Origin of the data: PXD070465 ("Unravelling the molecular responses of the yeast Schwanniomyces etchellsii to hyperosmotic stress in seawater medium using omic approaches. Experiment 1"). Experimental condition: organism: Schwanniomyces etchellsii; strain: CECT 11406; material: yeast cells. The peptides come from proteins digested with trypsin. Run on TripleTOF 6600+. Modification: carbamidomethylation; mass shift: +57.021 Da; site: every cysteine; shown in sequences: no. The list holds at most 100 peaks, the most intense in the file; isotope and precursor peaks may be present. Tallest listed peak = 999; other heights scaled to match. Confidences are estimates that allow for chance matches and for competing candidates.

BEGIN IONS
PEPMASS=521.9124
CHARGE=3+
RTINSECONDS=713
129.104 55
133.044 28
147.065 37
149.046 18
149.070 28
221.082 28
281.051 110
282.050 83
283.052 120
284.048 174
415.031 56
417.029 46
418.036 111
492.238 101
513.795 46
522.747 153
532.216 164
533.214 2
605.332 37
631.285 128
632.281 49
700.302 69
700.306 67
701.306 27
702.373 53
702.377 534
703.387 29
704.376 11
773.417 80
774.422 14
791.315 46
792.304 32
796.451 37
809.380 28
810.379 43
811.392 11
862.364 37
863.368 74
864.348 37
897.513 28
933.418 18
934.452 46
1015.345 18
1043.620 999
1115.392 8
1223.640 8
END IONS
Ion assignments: 492.238: y4 | 605.332: y5 | 702.377: y6 | 773.417: y7 | 532.216: b5 | 631.285: b6 | 791.315: b7 | 862.364: b8 | 133.044: Imm-C(cam) | 533.214: b5 isotope | 703.387: y6 isotope | 774.422: y7 isotope
Top candidate: HSSGYVCAPLSTER, probability 0.90
Modified residues: only the fixed ones
Calculated monoisotopic mass: 1562.7147 Da
Precursor mass error: +0.4 ppm
Explained intensity: 31%
Cleavages seen: 6 of 13